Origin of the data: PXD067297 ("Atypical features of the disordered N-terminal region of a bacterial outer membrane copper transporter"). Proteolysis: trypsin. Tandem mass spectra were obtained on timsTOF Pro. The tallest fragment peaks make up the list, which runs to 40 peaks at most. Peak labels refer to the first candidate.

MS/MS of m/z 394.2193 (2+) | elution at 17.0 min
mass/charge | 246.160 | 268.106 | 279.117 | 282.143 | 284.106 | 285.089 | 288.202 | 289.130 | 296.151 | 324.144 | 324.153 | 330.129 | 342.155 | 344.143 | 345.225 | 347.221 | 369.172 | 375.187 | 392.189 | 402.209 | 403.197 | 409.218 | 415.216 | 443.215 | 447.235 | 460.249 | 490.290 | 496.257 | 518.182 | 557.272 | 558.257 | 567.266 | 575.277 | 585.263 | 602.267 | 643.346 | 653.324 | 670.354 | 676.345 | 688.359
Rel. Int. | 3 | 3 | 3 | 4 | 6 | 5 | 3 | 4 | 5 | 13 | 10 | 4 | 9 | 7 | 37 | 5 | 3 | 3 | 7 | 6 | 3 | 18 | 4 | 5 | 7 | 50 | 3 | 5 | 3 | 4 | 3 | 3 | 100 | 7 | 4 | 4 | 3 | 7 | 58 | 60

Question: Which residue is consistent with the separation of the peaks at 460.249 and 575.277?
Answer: gap=115.028; residue=aspartate (D); residue mass=115.027

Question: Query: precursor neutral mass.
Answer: 786.424 Da, from (m/z − 1.00728) × 2.

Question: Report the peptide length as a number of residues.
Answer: 7 residues.

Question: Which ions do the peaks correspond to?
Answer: y2 = 246.160, int DDV = 330.129, int LDD = 344.143, y3 = 345.225, a4 = 415.216, b4 = 443.215, y4 = 460.249, y5-H2O = 557.272, y5-NH3 = 558.257, y5 = 575.277, y6-H2O = 670.354, y6 = 688.359

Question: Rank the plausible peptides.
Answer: VLDDVAR (almost certain, 99%)

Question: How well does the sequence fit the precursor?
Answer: Referenced to the computed m/z of 394.2191, the error is +0.6 ppm.

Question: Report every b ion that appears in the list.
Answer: b4.

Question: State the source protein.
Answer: Outer membrane protein (CCNA_00201, A0A0H3C5D4), residues 135 to 141.

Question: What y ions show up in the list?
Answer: y2, y3, y4, y5 and y6.